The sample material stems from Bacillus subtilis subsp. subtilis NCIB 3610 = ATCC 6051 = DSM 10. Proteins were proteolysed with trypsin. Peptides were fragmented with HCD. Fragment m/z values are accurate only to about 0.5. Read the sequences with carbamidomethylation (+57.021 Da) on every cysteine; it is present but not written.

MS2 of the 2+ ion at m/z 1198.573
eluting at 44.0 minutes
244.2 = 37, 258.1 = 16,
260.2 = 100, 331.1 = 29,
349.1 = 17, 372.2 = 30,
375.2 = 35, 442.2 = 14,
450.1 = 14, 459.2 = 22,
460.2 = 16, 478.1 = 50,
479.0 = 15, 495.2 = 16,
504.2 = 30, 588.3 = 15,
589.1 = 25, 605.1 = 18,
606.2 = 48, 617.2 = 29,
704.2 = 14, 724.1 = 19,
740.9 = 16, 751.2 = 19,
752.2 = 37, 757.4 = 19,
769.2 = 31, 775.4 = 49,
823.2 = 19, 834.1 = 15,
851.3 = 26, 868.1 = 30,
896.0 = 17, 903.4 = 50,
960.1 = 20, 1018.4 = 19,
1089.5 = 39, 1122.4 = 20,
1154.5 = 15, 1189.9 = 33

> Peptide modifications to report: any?
None to report.

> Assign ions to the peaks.
y2 +IK at 260.2, y3 +D at 375.2, y4 +E at 504.2, y5 +L at 617.2, y7 +GT at 775.4, y8 +K at 903.4, y9 +D at 1018.4, y10 +A at 1089.5, y15(2+) at 896.0, y16(2+) +Q at 960.1, b3 +FSN at 349.1, b4 +E at 478.1, b5 +Q at 606.2, b6 +Y at 769.2, y7-18 at 757.4, b3-18 at 331.1, b5-18 at 588.3, b5-17 at 589.1, b6-18 at 751.2, b6-17 at 752.2, b7-17 at 851.3, a4 at 450.1, prec-18(2+) at 1189.9, b4 13C at 479.0

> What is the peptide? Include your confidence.
#1 FSNEQYVFYEADKGTLEDIK	0.99